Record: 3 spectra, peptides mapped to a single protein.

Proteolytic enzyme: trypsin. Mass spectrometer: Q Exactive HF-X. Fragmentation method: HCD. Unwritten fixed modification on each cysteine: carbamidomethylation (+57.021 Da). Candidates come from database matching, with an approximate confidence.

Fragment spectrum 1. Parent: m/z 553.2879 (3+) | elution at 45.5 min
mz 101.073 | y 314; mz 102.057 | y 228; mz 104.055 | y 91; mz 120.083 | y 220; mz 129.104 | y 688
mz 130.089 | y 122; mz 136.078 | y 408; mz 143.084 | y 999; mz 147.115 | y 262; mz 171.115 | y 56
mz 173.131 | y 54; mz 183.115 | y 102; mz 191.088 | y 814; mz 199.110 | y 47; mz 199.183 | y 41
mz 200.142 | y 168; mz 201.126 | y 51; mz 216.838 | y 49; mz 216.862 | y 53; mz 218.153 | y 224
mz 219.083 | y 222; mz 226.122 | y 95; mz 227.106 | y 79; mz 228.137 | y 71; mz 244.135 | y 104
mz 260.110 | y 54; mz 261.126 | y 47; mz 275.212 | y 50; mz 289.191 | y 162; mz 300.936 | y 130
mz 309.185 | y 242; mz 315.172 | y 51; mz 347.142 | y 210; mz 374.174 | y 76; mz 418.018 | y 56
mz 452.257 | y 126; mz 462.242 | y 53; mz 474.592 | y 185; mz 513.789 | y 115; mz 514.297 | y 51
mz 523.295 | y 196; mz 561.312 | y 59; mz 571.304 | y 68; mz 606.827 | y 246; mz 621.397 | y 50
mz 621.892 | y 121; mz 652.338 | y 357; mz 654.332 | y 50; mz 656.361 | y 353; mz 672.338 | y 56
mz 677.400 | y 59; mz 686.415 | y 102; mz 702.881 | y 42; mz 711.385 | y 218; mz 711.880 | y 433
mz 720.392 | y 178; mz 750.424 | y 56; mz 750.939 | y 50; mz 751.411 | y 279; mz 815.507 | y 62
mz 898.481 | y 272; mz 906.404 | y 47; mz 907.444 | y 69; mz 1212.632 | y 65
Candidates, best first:
  SMQVADKFVEAYAAK (99%)
Explained peaks: [(101.073, "imm(Q)"), (102.057, "imm(E)"), (104.055, "imm(M)"), (120.083, "imm(F)"), (129.104, "y1-18"), (130.089, "y1-17"), (136.078, "imm(Y)"), (143.084, "internal AA"), (147.115, "y1"), (171.115, "internal VA"), (191.088, "a2"), (200.142, "y2-18"), (201.126, "y2-17"), (218.153, "y2"), (219.083, "b2"), (228.137, "internal QV"), (244.135, "internal DK"), (260.110, "internal MQ"), (289.191, "y3"), (315.172, "internal ADK"), (347.142, "b3"), (452.257, "y4"), (462.242, "internal ADKF"), (513.789, "y9^2"), (523.295, "y5"), (571.304, "y10^2"), (606.827, "y11^2"), (652.338, "y6"), (656.361, "y12^2"), (711.385, "y13-18^2"), (711.880, "y13-17^2"), (720.392, "y13^2"), (751.411, "y7"), (898.481, "y8"), (907.444, "b8"), (1212.632, "y11")]

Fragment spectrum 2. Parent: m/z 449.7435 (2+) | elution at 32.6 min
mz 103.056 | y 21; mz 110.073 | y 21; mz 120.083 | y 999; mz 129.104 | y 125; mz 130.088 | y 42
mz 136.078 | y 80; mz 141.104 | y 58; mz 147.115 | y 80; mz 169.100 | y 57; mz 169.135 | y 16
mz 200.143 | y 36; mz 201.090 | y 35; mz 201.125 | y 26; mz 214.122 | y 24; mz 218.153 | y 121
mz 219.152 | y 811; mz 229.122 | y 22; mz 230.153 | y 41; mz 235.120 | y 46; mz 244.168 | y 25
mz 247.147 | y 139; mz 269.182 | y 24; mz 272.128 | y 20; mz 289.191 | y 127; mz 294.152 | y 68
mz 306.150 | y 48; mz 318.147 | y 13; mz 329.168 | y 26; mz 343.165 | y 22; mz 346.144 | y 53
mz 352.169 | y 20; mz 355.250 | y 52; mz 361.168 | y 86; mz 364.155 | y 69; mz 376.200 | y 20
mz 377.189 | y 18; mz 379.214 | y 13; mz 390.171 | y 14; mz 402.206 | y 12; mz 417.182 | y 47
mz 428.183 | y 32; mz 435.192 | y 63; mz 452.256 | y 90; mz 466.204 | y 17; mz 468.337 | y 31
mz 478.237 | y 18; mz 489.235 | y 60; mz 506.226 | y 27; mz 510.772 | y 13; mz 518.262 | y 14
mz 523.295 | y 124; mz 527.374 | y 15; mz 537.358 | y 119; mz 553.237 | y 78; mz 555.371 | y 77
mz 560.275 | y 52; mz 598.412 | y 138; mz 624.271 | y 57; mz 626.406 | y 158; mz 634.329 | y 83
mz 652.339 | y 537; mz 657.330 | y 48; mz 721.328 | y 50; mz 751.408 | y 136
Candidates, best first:
  FVEAYAAK (99%)
Explained peaks: [(120.083, "imm(F)"), (129.104, "y1-18"), (130.088, "y1-17"), (136.078, "imm(Y)"), (147.115, "y1"), (200.143, "y2-18"), (201.090, "internal EA"), (201.125, "y2-17"), (218.153, "y2"), (219.152, "a2"), (229.122, "internal VE"), (247.147, "b2"), (289.191, "y3"), (306.150, "internal AYA"), (346.144, "internal EAY-18"), (364.155, "internal EAY"), (377.189, "internal AYAA"), (435.192, "internal EAYA"), (452.256, "y4"), (523.295, "y5"), (634.329, "y6-18"), (652.339, "y6"), (751.408, "y7")]
Another precursor seems to contribute: RVVISAPASGDM[+15.9949]K [z=3] - y2 294.152, b3 355.250, y4 466.204, b4 468.337, y5 553.237, b5 555.371, y6 624.271, b6 626.406, y7 721.328

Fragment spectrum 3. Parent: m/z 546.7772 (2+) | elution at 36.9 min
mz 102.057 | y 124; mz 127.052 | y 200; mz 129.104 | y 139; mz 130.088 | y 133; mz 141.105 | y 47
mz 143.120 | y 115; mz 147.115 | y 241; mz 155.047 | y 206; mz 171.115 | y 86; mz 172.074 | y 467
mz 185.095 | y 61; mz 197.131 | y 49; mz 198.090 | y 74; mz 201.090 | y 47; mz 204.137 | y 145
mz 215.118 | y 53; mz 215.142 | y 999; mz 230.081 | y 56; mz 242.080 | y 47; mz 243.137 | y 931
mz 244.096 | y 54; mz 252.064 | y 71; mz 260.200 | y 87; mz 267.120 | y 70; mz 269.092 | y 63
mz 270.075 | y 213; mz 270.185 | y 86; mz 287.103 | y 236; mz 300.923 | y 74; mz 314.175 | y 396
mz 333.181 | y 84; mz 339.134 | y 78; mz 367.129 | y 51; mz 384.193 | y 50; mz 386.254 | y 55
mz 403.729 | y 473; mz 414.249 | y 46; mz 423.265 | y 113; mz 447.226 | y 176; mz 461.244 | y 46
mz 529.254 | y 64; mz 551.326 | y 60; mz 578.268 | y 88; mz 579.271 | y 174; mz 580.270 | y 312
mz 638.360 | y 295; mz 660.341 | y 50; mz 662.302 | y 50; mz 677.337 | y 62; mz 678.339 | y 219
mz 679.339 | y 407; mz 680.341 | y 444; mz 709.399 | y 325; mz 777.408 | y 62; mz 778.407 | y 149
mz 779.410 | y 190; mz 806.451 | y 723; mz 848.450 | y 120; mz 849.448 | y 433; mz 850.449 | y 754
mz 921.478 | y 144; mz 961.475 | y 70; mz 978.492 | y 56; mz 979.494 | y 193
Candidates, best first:
  GNDPASQYLK (99%)
Explained peaks: [(129.104, "y1-18"), (130.088, "y1-17"), (147.115, "y1"), (155.047, "b2-17"), (172.074, "b2"), (260.200, "y2"), (269.092, "b3-18"), (270.075, "b3-17"), (287.103, "b3"), (367.129, "b4-17"), (384.193, "internal PASQ"), (403.729, "y7^2"), (423.265, "y3"), (461.244, "y8^2"), (551.326, "y4"), (638.360, "y5"), (660.341, "internal PASQYL"), (709.399, "y6"), (806.451, "y7"), (921.478, "y8")]
Another precursor seems to contribute: LEAVVMNEGK [z=2] - y2 204.137, b2 243.137, b3 314.175, y3 333.181, y4 447.226, y5 578.268, y6 677.337

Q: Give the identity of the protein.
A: FMN dependent NADH:quinone oxidoreductase (azoR, A0A2R7ZZ54, Carnobacterium divergens).

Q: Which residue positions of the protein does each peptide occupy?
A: SMQVADKFVEAYAAK (19-33), FVEAYAAK (26-33), GNDPASQYLK (153-162).

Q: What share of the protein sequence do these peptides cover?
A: The covered part amounts to 25 of 206 residues (12%).